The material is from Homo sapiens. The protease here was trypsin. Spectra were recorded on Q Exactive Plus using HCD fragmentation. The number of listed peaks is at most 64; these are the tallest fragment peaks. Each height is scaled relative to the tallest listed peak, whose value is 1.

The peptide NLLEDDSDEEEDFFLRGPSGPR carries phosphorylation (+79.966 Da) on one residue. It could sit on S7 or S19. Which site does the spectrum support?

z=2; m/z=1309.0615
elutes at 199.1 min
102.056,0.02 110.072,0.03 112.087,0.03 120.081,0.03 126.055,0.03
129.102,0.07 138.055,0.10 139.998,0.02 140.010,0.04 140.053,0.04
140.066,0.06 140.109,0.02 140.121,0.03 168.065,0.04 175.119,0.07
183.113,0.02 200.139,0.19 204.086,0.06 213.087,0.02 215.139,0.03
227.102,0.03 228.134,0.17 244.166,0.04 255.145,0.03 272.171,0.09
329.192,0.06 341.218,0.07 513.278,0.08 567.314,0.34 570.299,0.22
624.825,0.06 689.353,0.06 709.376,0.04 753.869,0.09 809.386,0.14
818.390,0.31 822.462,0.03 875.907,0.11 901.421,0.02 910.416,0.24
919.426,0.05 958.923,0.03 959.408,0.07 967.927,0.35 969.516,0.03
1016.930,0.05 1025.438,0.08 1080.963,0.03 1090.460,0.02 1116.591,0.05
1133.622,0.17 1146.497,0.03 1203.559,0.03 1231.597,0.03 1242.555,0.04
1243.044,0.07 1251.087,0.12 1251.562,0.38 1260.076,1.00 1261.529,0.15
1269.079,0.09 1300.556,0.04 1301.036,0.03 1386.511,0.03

S7 fits y6 at 570.299, y14++ at 818.390 and y10 at 1133.622; the alternative, S19, fails to. site: S7 | peptide: NLLEDDS(ph)DEEEDFFLRGPSGPR.

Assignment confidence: confident
Assigned peaks:
mz,ion
175.119,y1
272.171,y2
329.192,y3
513.278,y5
570.299,y6
1133.622,y10
624.825,y11++
689.353,y12++
753.869,y13++
818.390,y14++
875.907,y15++
959.408,y16++
228.134,b2
341.218,b3
255.145,y2-NH3
709.376,y7-NH3
822.462,y8-NH3
1116.591,y10-NH3
809.386,y14-H2O++
910.416,y16-H3PO4++
967.927,y17-H3PO4++
1025.438,y18-H3PO4++
1146.497,y20-H3PO4++
1386.511,b12-H3PO4
200.139,a2
1260.076,prec-H3PO4++
102.056,imm(E)
112.087,imm(R-NH3)
120.081,imm(F)